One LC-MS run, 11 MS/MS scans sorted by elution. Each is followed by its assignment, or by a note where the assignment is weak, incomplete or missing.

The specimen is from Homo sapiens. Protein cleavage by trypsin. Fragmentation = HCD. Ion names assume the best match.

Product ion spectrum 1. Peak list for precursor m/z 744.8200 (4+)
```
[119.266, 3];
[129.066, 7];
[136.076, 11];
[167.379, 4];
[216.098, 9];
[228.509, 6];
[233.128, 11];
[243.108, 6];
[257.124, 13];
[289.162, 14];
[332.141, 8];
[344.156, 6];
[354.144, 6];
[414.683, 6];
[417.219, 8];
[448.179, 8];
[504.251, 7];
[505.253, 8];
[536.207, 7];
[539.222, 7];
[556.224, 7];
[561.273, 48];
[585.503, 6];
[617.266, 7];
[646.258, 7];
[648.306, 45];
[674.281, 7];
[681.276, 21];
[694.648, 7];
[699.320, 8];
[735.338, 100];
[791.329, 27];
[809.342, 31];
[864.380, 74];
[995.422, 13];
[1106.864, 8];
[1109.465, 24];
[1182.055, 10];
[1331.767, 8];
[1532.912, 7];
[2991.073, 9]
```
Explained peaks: imm. Y 136.076 | b2+ 216.098 | internal NQ 243.108 | internal QQ 257.124 | y3+ 289.162 | internal SQQ 344.156 | y4+ 417.219 | b4-H2O+ 448.179 | y5+ 504.251 | y5+ 13C 505.253 | y6+ 561.273 | internal PYNNQ 617.266 | y7+ 648.306 | y8+ 735.338 | b7-H2O+ 791.329 | b7+ 809.342 | y9+ 864.380 | y10+ 995.422 | y11+ 1109.465
Top hit: QSSYSQQPYNNQGQQQNMESSGSQGGR via the M+1 peak (80%)

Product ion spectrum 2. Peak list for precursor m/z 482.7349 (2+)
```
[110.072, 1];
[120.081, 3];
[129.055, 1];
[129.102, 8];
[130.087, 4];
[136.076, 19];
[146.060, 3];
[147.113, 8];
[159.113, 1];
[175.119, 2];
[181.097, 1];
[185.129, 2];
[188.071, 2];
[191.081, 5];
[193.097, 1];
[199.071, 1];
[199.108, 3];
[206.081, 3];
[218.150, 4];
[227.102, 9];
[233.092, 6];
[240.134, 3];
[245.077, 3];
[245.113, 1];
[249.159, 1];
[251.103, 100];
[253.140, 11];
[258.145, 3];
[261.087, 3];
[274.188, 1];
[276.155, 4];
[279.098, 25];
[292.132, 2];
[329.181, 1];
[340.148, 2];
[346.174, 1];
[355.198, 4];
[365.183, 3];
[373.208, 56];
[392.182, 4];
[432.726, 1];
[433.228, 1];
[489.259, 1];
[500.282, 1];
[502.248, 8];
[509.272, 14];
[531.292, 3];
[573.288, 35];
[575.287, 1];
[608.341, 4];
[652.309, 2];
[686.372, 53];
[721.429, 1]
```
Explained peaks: y1-H2O+ 129.102 | y1-NH3+ 130.087 | imm. Y 136.076 | y1+ 147.113 | internal LA 185.129 | internal Q[Deamidated]P-CO 199.108 | internal Q[Deamidated]P 227.102 | a2+ 251.103 | y2-H2O+ 258.145 | b2-H2O+ 261.087 | y2+ 276.155 | b2+ 279.098 | y3-H2O+ 355.198 | y3+ 373.208 | b3+ 392.182 | y4+ 502.248 | y5+ 573.288 | y6+ 686.372
Top hit: DYLAQ[Deamidated]PEK (99%)
Backbone bonds with an ion: 6 of 7

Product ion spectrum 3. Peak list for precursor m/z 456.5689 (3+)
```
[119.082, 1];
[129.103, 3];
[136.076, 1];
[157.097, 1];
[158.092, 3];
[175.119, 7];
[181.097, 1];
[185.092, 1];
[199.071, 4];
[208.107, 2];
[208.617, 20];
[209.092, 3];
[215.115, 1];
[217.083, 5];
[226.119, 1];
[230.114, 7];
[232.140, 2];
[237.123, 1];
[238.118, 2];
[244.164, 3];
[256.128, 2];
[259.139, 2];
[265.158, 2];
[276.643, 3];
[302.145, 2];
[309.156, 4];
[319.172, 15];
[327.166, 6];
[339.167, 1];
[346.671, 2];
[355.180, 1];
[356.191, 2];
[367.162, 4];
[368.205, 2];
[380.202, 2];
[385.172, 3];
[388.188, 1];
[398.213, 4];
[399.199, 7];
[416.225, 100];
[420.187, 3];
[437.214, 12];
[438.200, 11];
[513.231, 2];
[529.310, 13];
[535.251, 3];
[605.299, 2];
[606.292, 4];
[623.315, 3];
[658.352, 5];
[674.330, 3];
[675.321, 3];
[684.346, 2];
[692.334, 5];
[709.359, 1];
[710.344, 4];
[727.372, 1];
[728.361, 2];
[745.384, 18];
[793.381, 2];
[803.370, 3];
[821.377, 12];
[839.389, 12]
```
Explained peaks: internal PS-CO 157.097 | y1-NH3+ 158.092 | y1+ 175.119 | internal PS 185.092 | internal SE-H2O 199.071 | b2-H2O+ 208.107 | y4++ 208.617 | b2-NH3+ 209.092 | y2-NH3+ 215.115 | internal SE 217.083 | b2+ 226.119 | internal TQ 230.114 | y2+ 232.140 | internal PAS-H2O 238.118 | internal PAS 256.128 | y5++ 265.158 | y3-NH3+ 302.145 | b3-H2O+ 309.156 | y3+ 319.172 | b3+ 327.166 | internal PASE 385.172 | y4-H2O+ 398.213 | y4-NH3+ 399.199 | y4+ 416.225 | b4-H2O+ 437.214 | b4-NH3+ 438.200 | y5+ 529.310 | b5-NH3+ 535.251 | b6-H2O+ 605.299 | b6-NH3+ 606.292 | b6+ 623.315 | y6+ 658.352 | prec++ 684.346 | b7-H2O+ 692.334 | b7+ 710.344 | y7-H2O+ 727.372 | y7-NH3+ 728.361 | y7+ 745.384 | b8-H2O+ 821.377 | b8+ 839.389
Top hit: QPTQPASELPSGR (99%)
Backbone bonds with an ion: 9 of 12

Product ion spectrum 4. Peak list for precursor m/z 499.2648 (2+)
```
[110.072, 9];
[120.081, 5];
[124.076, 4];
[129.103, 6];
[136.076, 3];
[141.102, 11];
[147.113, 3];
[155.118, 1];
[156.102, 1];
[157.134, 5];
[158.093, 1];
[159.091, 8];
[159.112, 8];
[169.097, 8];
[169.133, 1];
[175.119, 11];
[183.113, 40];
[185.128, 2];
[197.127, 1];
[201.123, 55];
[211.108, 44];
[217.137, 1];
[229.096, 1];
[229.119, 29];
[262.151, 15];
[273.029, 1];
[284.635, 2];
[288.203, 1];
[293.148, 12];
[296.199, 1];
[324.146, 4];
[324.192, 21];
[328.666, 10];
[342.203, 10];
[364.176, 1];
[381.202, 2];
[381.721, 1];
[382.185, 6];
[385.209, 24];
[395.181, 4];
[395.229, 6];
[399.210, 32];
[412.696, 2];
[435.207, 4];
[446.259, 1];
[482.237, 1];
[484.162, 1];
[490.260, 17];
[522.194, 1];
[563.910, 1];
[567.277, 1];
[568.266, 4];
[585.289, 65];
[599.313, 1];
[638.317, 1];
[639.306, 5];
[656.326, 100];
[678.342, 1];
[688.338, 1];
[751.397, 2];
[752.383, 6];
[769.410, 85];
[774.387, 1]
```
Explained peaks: imm. H 110.072 | internal LA-CO 157.134 | y1-NH3+ 158.093 | imm. W 159.091 | y1+ 175.119 | internal LA 185.128 | a2+ 201.123 | b2-H2O+ 211.108 | b2+ 229.119 | y2+ 262.151 | y4-NH3++ 284.635 | y4++ 293.148 | internal WH 324.146 | b3-H2O+ 324.192 | y5++ 328.666 | b3+ 342.203 | y3-H2O+ 381.202 | y3-NH3+ 382.185 | y6++ 385.209 | internal AWH 395.181 | b4-H2O+ 395.229 | y3+ 399.210 | prec-H2O++ 490.260 | y4-H2O+ 567.277 | y4-NH3+ 568.266 | y4+ 585.289 | b5+ 599.313 | y5-H2O+ 638.317 | y5-NH3+ 639.306 | y5+ 656.326 | y6-H2O+ 751.397 | y6-NH3+ 752.383 | y6+ 769.410
Top hit: [Acetyl]-SVLAWHSR (99%)
Backbone bonds with an ion: 6 of 7

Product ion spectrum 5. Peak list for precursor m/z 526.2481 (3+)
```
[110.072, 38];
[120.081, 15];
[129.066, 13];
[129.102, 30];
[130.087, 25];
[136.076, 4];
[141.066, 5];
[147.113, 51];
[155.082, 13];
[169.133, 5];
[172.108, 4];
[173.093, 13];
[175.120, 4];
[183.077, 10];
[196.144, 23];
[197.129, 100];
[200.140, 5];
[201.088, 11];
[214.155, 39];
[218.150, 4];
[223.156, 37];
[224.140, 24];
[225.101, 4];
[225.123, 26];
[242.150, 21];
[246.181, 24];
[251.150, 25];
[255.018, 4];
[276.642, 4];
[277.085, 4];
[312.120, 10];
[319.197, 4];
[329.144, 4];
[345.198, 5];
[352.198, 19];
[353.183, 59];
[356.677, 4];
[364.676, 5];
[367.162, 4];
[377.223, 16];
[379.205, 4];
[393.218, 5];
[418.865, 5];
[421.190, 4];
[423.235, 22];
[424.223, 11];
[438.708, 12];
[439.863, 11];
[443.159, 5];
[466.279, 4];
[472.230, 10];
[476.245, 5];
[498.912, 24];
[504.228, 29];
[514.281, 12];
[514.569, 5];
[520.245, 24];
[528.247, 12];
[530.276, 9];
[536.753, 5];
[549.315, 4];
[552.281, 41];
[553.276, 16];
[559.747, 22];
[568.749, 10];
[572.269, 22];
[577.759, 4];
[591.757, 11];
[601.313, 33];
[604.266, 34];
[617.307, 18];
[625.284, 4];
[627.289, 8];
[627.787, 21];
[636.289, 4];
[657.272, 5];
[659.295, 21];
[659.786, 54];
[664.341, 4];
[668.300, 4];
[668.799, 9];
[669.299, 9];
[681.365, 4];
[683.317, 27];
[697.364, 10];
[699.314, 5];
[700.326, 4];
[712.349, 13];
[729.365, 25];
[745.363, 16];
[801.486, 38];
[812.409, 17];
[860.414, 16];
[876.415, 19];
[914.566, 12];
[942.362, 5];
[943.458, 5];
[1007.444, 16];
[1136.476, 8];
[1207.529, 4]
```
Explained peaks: imm. H 110.072 | y1-H2O+ 129.102 | y1-NH3+ 130.087 | y1+ 147.113 | internal AE-CO 173.093 | internal AE-H2O 183.077 | internal AE 201.088 | a2+ 214.155 | b2-H2O+ 224.140 | b2-NH3+ 225.123 | b2+ 242.150 | y2+ 246.181 | internal QAE 329.144 | b3-H2O+ 352.198 | b3-NH3+ 353.183 | y6-NH3++ 356.677 | y3+ 377.223 | b4-H2O+ 423.235 | b4-NH3+ 424.223 | y7++ 438.708 | y8-CH4SO++ 472.230 | y8++ 504.228 | y4+ 514.281 | prec-H2O+++ 520.245 | y9-CH4SO++ 536.753 | b5-H2O+ 552.281 | y9-H2O++ 559.747 | y9++ 568.749 | y10-CH4SO++ 572.269 | b10-H2O++ 591.757 | y5+ 601.313 | y10++ 604.266 | b11-H2O++ 657.272 | y11-H2O++ 659.295 | y11-NH3++ 659.786 | y11++ 668.300 | b6-H2O+ 683.317 | y6-NH3+ 712.349 | y6+ 729.365 | y7-CH4SO+ 812.409 | y7+ 876.415 | y8+ 1007.444 | y10+ 1207.529
Top hit: QLQAEMM[Oxidation]QSHMVK (80%); else QLQAEM[Oxidation]MQSHMVK (15%); else QLQAEMMQSHM[Oxidation]VK (5%)
The peaks do not settle the modification site.
Likely also present: HIANLLATAK [z=2] - y2+ 218.150 | b2+ 251.150 | y3+ 319.197 | b5+ 549.315 | y8+ 801.486 | y9+ 914.566

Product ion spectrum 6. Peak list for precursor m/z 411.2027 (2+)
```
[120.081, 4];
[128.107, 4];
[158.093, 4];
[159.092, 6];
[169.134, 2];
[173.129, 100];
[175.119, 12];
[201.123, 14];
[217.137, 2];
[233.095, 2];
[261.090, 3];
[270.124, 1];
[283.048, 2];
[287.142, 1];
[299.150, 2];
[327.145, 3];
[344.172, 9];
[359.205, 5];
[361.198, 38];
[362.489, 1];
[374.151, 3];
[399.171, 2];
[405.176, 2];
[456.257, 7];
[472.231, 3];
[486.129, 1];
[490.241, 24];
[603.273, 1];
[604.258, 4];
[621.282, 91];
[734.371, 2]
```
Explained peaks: y1-NH3+ 158.093 | imm. W 159.092 | a2+ 173.129 | y1+ 175.119 | b2+ 201.123 | internal ME-CO 233.095 | internal ME 261.090 | y2-NH3+ 344.172 | y2+ 361.198 | y3-H2O+ 472.231 | y3+ 490.241 | y4-H2O+ 603.273 | y4-NH3+ 604.258 | y4+ 621.282 | y5+ 734.371
Top hit: SLMEWR (99%)
Backbone bonds with an ion: 5 of 5

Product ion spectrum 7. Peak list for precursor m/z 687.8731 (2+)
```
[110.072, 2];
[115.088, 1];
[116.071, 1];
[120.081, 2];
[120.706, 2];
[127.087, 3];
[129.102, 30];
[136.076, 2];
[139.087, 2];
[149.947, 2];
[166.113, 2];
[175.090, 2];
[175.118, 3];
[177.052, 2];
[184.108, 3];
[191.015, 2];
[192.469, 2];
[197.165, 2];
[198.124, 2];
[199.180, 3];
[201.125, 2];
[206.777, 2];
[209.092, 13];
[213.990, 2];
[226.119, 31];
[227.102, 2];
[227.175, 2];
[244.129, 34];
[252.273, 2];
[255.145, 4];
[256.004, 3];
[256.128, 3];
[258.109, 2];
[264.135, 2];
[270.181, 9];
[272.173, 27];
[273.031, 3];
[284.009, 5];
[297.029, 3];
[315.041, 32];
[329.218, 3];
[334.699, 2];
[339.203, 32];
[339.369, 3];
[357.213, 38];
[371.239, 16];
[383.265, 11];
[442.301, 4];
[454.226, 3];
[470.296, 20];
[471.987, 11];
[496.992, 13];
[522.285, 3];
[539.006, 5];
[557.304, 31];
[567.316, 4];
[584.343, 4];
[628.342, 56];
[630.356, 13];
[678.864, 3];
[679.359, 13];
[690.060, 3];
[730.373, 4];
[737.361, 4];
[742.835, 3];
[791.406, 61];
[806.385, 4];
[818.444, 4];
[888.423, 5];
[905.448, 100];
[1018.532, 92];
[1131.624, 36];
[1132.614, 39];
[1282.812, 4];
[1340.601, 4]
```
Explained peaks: imm. Y 136.076 | y1+ 175.118 | internal LL-CO 199.180 | b2-H2O+ 226.119 | b2-NH3+ 227.102 | internal LL 227.175 | b2+ 244.129 | y2-NH3+ 255.145 | internal AGE 258.109 | y2+ 272.173 | a3+ 329.218 | b3-H2O+ 339.203 | b3+ 357.213 | y3+ 371.239 | a4+ 442.301 | b4+ 470.296 | y5+ 557.304 | b5-NH3+ 567.316 | b5+ 584.343 | y6+ 628.342 | y11++ 630.356 | prec-H2O++ 678.864 | prec-NH3++ 679.359 | b6-NH3+ 730.373 | y7+ 791.406 | b7+ 818.444 | y8-NH3+ 888.423 | y8+ 905.448 | y9+ 1018.532 | y10+ 1131.624
Top hit: DKLLNYAGEVPR (99%)
Backbone bonds with an ion: 10 of 11

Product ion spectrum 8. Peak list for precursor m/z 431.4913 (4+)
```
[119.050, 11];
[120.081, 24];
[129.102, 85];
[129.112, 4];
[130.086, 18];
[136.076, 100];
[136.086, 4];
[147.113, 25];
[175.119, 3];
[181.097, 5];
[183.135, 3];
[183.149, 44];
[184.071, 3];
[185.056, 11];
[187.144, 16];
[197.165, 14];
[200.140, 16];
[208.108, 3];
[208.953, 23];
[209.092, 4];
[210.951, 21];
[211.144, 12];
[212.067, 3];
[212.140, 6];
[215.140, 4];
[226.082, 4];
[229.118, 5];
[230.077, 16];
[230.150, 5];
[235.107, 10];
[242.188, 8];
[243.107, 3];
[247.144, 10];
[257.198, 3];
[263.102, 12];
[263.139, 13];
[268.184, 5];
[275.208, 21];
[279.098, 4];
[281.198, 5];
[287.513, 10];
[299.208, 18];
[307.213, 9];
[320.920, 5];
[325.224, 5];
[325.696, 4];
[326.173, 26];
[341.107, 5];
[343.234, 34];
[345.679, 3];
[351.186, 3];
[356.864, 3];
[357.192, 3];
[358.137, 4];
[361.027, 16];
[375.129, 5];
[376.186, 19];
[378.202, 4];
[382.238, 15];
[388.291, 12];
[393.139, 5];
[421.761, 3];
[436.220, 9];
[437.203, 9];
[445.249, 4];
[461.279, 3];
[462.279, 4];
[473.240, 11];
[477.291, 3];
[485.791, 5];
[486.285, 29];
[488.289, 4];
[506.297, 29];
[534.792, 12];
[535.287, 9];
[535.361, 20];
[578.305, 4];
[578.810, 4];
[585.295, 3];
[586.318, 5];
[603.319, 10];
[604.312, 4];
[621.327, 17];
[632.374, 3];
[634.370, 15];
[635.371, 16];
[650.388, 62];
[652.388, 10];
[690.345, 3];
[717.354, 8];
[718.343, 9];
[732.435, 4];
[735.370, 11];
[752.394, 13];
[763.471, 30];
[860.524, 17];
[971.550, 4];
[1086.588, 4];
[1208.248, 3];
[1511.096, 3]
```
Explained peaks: imm. F 120.081 | y1-H2O+ 129.102 | y1-NH3+ 130.086 | imm. Y 136.076 | y1+ 147.113 | internal PI-CO 183.149 | internal TL-CO 187.144 | internal PI 211.144 | b2-H2O+ 212.140 | internal TL 215.140 | internal ID 229.118 | internal N[Deamidated]N 230.077 | b2+ 230.150 | internal DF-CO 235.107 | internal LK 242.188 | internal NQ 243.107 | y2-H2O+ 257.198 | internal DF 263.102 | y4++ 268.184 | y2+ 275.208 | internal YN[Deamidated] 279.098 | y7+++ 287.513 | b3-H2O+ 325.224 | y5++ 325.696 | internal PID 326.173 | b3+ 343.234 | internal N[Deamidated]NQ 358.137 | internal IDF 376.186 | internal TLY 378.202 | y6++ 382.238 | y3+ 388.291 | internal YN[Deamidated]N 393.139 | y7-H2O++ 421.761 | internal PIDF 473.240 | y8-H2O++ 485.791 | y8-NH3++ 486.285 | b4-H2O+ 488.289 | b4+ 506.297 | y4+ 535.361 | b5-H2O+ 603.319 | b5+ 621.327 | y5-H2O+ 632.374 | y5+ 650.388 | b6-H2O+ 717.354 | b6-NH3+ 718.343 | b6+ 735.370 | y6+ 763.471 | y7+ 860.524 | y8-NH3+ 971.550
Top hit: KTLYN[Deamidated]NQPIDFLKK (85%); else KTLYNN[Deamidated]QPIDFLKK (15%)
The peaks do not settle the modification site.
Backbone bonds with an ion: 12 of 13

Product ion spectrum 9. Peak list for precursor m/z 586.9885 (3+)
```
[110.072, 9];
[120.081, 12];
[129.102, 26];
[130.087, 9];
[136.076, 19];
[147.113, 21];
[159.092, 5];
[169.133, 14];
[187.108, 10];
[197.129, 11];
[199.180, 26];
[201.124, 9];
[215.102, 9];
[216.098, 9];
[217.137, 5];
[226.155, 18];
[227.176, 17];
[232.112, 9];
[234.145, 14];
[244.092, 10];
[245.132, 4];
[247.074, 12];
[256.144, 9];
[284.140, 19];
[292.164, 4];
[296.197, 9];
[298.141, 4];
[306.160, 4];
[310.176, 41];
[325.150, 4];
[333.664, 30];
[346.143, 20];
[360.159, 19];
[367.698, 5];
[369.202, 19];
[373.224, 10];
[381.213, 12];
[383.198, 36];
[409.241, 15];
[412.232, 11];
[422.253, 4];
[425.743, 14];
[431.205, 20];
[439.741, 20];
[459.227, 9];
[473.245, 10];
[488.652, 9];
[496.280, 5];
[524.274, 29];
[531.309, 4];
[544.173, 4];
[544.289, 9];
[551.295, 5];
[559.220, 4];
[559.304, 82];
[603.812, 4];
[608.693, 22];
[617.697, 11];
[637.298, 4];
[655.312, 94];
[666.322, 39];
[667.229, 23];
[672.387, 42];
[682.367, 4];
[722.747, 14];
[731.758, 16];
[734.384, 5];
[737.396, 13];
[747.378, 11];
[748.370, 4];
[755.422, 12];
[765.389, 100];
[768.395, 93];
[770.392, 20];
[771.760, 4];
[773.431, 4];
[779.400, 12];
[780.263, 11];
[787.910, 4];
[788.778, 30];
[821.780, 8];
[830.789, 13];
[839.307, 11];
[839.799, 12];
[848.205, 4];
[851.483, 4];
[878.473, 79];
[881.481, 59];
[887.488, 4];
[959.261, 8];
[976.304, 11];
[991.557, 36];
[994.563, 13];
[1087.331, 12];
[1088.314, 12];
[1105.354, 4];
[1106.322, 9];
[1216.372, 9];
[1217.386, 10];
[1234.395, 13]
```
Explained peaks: imm. H 110.072 | y1-H2O+ 129.102 | y1-NH3+ 130.087 | imm. Y 136.076 | y1+ 147.113 | internal DV-CO 187.108 | internal LL-CO 199.180 | internal DV 215.102 | internal IM-CO 217.137 | internal LL 227.176 | internal IM 245.132 | internal MD 247.074 | y2-H2O+ 292.164 | b3-NH3+ 306.160 | y2+ 310.176 | b6-NH3++ 325.150 | b6++ 333.664 | internal MDV 346.143 | internal IMD 360.159 | b7++ 383.198 | y3+ 409.241 | b4+ 422.253 | b8++ 439.741 | internal IMDV 459.227 | internal LIMD 473.245 | b9++ 496.280 | y4+ 524.274 | y14+++ 544.289 | b5+ 551.295 | y5-H2O+ 637.298 | y5+ 655.312 | b6+ 666.322 | a7+ 737.396 | b7-H2O+ 747.378 | b7-NH3+ 748.370 | b7+ 765.389 | y6+ 768.395 | b8+ 878.473 | y7+ 881.481 | b9+ 991.557 | y8+ 994.563
Top hit: KGHVEDVLLIMDVYK (99%)
Backbone bonds with an ion: 12 of 14

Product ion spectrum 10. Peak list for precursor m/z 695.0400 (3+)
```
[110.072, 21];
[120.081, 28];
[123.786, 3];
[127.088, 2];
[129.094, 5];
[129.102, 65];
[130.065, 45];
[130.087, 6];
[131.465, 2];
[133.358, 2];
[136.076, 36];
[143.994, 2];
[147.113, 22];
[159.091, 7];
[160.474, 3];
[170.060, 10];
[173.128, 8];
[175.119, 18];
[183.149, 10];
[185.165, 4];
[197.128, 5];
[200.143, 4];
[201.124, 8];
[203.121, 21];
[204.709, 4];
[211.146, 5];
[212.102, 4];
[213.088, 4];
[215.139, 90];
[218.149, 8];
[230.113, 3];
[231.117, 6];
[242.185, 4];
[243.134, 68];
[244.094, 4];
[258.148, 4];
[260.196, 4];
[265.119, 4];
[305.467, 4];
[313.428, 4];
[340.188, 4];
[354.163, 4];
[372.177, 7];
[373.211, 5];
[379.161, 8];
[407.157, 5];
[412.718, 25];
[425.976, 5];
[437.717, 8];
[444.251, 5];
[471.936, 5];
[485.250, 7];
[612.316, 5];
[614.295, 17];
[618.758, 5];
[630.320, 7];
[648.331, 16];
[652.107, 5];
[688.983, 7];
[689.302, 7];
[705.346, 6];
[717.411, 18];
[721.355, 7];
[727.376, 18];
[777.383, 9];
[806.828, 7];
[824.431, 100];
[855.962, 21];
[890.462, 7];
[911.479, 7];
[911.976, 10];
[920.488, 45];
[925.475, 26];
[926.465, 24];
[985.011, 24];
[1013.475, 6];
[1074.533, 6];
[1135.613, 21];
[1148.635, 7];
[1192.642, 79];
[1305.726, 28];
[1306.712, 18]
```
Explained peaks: imm. F 120.081 | imm. Y 136.076 | y1+ 175.119 | internal PLE 340.188 | y6++ 412.718 | y3+ 485.250 | y4+ 614.295 | y12++ 717.411 | y5+ 727.376 | b6+ 777.383 | y6+ 824.431 | b7+ 890.462 | y15-NH3++ 911.479 | y15-NH3++ 13C 911.976 | y7+ 925.475 | y9+ 1135.613 | y10+ 1192.642 | y11+ 1305.726
Top hit: DKNYQKIGPITPLEFYR via the M+1 peak (90%)
Backbone bonds with an ion: 10 of 16

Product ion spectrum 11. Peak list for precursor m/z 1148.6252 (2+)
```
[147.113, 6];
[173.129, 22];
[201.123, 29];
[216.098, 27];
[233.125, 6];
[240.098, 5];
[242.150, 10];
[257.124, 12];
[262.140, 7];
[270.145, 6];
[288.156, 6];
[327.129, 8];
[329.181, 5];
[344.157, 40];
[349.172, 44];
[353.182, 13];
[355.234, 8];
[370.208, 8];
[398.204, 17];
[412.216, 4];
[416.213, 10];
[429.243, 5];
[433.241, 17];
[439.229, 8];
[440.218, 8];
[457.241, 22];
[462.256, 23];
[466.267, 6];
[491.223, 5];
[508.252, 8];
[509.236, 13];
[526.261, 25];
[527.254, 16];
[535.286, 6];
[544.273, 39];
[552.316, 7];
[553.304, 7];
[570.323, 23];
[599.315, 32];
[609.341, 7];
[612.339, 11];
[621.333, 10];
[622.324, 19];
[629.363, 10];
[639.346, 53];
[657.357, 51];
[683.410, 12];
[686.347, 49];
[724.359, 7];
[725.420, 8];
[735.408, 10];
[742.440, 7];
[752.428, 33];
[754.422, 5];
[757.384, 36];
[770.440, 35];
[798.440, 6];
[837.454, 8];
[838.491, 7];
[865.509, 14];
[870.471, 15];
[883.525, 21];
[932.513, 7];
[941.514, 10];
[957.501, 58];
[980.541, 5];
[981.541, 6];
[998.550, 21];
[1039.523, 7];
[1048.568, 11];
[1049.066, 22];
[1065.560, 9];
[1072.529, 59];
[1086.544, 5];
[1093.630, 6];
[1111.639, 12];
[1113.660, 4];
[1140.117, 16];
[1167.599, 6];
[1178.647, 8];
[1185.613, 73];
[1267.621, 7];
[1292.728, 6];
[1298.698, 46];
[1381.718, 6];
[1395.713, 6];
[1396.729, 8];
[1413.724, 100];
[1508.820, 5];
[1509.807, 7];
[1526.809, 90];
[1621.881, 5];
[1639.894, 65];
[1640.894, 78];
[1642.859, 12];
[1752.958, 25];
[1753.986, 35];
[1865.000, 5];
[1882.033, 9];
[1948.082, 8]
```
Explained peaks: y1+ 147.113 | a2+ 173.129 | b2+ 201.123 | internal SQ 216.098 | internal QL 242.150 | internal QQ 257.124 | y2+ 262.140 | b3-H2O+ 270.145 | b3+ 288.156 | internal LSQ 329.181 | internal SQQ 344.157 | y3+ 349.172 | internal QLL 355.234 | internal QQL 370.208 | b4-H2O+ 398.204 | b4+ 416.213 | internal LSQQ 457.241 | y4+ 462.256 | b5-H2O+ 526.261 | b5+ 544.273 | y5+ 599.315 | a6+ 629.363 | b6-H2O+ 639.346 | b6+ 657.357 | y6+ 686.347 | b7-H2O+ 752.428 | y7+ 757.384 | b7+ 770.440 | b8-H2O+ 865.509 | y8+ 870.471 | b8+ 883.525 | y17-NH3++ 932.513 | y9+ 957.501 | b9-H2O+ 980.541 | b9-H2O+ 13C 981.541 | b9+ 998.550 | y19++ 1048.568 | y19++ 13C 1049.066 | y10+ 1072.529 | b10-H2O+ 1093.630 | b10+ 1111.639 | prec-NH3++ 1140.117 | y11-H2O+ 1167.599 | y11+ 1185.613 | y12+ 1298.698 | y13-H2O+ 1395.713 | y13+ 1413.724 | y14+ 1526.809 | y15-H2O+ 1621.881 | y15+ 1639.894 | y15+ 13C 1640.894 | b18+ 1948.082
Top hit: SLSQQLLLDIIDSLASHISDK (99%)
Backbone bonds with an ion: 19 of 20